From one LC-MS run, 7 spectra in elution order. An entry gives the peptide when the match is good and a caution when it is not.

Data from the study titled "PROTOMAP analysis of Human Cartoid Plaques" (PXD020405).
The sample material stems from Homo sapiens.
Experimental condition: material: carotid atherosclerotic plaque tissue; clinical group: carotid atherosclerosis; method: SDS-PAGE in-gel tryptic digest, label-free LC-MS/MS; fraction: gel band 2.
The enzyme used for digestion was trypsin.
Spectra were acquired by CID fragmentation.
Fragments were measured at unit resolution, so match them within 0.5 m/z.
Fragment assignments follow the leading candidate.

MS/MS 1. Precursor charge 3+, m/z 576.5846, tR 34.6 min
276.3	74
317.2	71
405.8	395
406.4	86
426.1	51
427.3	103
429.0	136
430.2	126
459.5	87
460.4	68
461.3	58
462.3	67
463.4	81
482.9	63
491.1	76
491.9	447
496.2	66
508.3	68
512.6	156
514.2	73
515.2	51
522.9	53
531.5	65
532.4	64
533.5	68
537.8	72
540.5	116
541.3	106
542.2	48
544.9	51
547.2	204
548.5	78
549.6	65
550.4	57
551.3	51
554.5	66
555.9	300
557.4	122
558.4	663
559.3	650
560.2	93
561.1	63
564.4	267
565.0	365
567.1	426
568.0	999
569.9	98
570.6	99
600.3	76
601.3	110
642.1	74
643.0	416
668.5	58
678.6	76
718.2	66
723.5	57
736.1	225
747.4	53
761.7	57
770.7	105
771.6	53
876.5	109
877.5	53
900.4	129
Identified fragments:
* 491.9 = y(10)++
* 643.0 = y(12)++
* 405.8 = y(8)++
* 555.9 = y(11)++
* 736.1 = y(14)++
* 429.0 = y(12)+++
* 570.6 = p-H2O+++
* 459.5 = b(8)++
* 463.4 = y(9)++
* 276.3 = y(2)
* 723.5 = y(7)
* 426.1 = b(4)-H2O
Candidates: {"QEDAC(+71.04)QGDSGGPHVTR": "75%"}
Precursor neutral mass: 1726.732 Da

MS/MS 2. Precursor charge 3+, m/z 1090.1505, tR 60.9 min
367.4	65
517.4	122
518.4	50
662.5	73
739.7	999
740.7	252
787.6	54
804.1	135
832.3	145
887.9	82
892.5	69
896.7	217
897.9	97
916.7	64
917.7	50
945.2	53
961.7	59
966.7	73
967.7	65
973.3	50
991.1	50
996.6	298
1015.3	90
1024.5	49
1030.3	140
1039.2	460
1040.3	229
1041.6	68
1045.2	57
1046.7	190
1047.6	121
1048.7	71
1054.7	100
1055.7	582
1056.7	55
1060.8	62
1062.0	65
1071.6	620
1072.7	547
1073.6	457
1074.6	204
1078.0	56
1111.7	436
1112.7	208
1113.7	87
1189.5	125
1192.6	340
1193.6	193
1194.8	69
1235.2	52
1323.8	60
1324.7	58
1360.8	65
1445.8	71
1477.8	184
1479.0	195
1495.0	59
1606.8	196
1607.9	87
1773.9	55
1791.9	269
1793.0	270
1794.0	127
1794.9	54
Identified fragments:
* 739.7 = y(16)++
* 1071.6 = y(35)+++
* 1039.2 = y(22)++
* 1111.7 = y(12)
* 1192.6 = b(14)
* 996.6 = y(32)+++
* 1793.0 = b(20) M+1
* 1791.9 = b(20)
* 896.7 = b(20)++
* 1112.7 = y(12) M+1
* 1606.8 = b(18)
* 1479.0 = y(16) M+1
* 1193.6 = b(14) M+1
* 1477.8 = y(16)
* 832.3 = y(18)++ or b(19)++
* 1030.3 = y(22)-H2O++
* 804.1 = b(18)++
* 1189.5 = y(25)++
* 1054.7 = y(11)
* 1015.3 = y(33)+++
* 1607.9 = b(18) M+1
* 662.5 = y(14)++
* 892.5 = b(11)
* 1323.8 = y(14)
* 1324.7 = y(14) M+1
* 1773.9 = b(20)-H2O
* 787.6 = y(8)
Candidates: {"GPAGPP(+15.99)GGP(+15.99)GDKGDP(+15.99)GEDGQPGPDGPP(+15.99)GPAGTTGQR": "30%"}
Precursor neutral mass: 3267.430 Da

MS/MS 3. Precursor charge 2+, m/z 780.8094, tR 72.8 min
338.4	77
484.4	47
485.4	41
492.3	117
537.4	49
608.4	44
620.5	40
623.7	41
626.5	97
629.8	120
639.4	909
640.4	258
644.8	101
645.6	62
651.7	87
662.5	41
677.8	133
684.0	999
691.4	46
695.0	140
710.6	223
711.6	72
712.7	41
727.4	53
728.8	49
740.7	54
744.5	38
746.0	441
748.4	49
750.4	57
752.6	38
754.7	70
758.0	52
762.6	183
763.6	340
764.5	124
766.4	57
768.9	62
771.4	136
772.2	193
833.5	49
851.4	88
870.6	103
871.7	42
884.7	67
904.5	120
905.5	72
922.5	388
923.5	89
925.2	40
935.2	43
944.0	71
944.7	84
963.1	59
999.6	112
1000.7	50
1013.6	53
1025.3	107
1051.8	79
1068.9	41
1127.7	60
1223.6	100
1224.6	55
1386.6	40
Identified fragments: none made
Candidates: no confident match
Precursor neutral mass: 1559.604 Da

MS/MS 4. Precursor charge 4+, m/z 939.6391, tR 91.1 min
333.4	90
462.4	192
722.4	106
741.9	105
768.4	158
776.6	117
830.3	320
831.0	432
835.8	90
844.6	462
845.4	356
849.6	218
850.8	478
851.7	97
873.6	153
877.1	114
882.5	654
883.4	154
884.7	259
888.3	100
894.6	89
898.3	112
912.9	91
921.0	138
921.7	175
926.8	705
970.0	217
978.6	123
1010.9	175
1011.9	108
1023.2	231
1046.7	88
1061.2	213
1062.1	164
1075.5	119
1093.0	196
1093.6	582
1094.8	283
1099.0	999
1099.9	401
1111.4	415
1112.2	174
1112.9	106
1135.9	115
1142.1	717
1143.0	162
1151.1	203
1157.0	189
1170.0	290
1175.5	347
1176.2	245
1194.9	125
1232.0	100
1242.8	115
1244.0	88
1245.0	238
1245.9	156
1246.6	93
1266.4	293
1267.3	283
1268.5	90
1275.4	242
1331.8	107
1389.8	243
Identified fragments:
* 1099.0 = b(29)+++
* 1142.1 = b(30)+++
* 926.8 = b(25)+++
* 1093.6 = y(9)
* 850.8 = b(23)+++ or b(15)++
* 1111.4 = b(19)++
* 1175.5 = b(31)+++
* 1094.8 = y(9) M+1
* 1389.8 = b(25)++
* 1023.2 = b(27)+++
* 849.6 = y(7)
* 970.0 = b(26)+++
* 1151.1 = b(20)-H2O++
* 462.4 = y(4)
* 978.6 = y(8)
* 1075.5 = y(9)-H2O
* 1232.0 = b(22)++
* 333.4 = y(3)
Candidates: {"C(+57.02)Q(+0.98)PGFHSLTEAGC(+57.02)RPC(+57.02)SC(+57.02)DPSGSIDEC(+57.02)NIETGR": "25%", "C(+57.02)QPGFHSLTEAGC(+57.02)R(+0.98)PC(+57.02)SC(+57.02)DPSGSIDEC(+57.02)NIETGR": "10%"}
Precursor neutral mass: 3754.527 Da

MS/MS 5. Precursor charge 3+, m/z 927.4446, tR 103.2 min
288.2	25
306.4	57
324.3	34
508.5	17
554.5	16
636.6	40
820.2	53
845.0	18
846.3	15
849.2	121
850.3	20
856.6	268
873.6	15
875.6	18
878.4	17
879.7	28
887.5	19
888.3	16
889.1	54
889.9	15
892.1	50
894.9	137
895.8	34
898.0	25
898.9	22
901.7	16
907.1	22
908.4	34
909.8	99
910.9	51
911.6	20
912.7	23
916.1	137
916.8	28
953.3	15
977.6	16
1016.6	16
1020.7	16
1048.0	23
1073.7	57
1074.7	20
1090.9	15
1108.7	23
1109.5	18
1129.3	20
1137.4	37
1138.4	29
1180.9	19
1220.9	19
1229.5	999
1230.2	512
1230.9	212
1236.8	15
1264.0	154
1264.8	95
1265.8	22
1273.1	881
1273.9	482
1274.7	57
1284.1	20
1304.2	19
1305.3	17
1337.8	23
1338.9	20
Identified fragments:
* 1229.5 = y(21)++
* 1273.1 = y(22)++
* 1264.0 = y(22)-H2O++
* 849.2 = y(22)+++
* 306.4 = b(3)-H2O
* 820.2 = y(21)+++
* 324.3 = b(3)
* 879.7 = y(7)
* 1108.7 = y(18)++
* 1337.8 = y(11)
* 1338.9 = y(11) M+1
Candidates: {"VHSPSGALEE(+14.02)C(+57.02)YVTEIDQDKYAVR": "35%", "VHSPSGALE(+14.02)EC(+57.02)YVTEIDQDKYAVR": "25%", "VHSPSGALEEC(+57.02)YVTE(+14.02)IDQDKYAVR": "15%"}
Precursor neutral mass: 2779.312 Da

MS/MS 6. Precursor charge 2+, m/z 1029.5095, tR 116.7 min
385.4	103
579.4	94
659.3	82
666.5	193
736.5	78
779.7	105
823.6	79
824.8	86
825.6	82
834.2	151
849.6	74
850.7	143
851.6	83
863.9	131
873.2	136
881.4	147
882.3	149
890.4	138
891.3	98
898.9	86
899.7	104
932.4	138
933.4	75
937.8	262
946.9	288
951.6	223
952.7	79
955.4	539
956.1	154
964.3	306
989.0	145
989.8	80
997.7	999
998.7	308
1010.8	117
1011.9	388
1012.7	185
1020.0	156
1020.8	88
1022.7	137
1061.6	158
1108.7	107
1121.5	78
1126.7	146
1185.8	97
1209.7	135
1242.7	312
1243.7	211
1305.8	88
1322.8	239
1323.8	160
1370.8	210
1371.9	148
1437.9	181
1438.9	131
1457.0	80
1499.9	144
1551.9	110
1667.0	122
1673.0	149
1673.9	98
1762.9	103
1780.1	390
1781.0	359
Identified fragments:
* 1242.7 = y(12)
* 951.6 = y(9)
* 1243.7 = y(12) M+1
* 666.5 = y(6)
* 850.7 = y(8)
* 1022.7 = y(10)
* 779.7 = y(7)
* 385.4 = y(3)
* 1185.8 = y(11)
* 579.4 = y(5)
* 851.6 = y(8) M+1
* 659.3 = a(6)
* 952.7 = y(9) M+1
Candidates: {"SEDLLEQ(+0.98)GYATALSGHPLR": "55%", "SEDLLEQGYATALSGHPLR picked at isotope +1": "5%"}
Precursor neutral mass: 2057.004 Da

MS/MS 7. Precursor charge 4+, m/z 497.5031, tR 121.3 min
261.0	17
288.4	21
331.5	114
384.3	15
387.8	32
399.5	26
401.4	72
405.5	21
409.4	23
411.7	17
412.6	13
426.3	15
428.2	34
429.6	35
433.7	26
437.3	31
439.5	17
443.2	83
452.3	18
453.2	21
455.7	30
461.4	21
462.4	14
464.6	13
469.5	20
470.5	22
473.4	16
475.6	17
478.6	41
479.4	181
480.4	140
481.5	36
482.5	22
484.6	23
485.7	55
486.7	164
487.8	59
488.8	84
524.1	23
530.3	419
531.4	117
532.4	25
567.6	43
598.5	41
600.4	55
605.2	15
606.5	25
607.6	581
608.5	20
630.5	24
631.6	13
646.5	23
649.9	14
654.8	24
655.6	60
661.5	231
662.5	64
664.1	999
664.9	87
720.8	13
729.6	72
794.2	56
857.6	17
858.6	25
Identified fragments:
* 664.1 = b(12)++
* 607.6 = b(11)++
* 530.3 = y(4)
* 661.5 = y(5)
* 531.4 = y(4) M+1
* 331.5 = y(5)++
* 443.2 = b(12)+++
* 401.4 = y(3)
* 662.5 = y(5) M+1
* 288.4 = y(2)
Candidates: {"N(+0.98)NKDSHSLTTNIMEILR": "35%", "NN(+0.98)KDSHSLTTNIMEILR": "25%", "NNKDSHSLTTN(+0.98)IMEILR": "15%"}
Precursor neutral mass: 1985.983 Da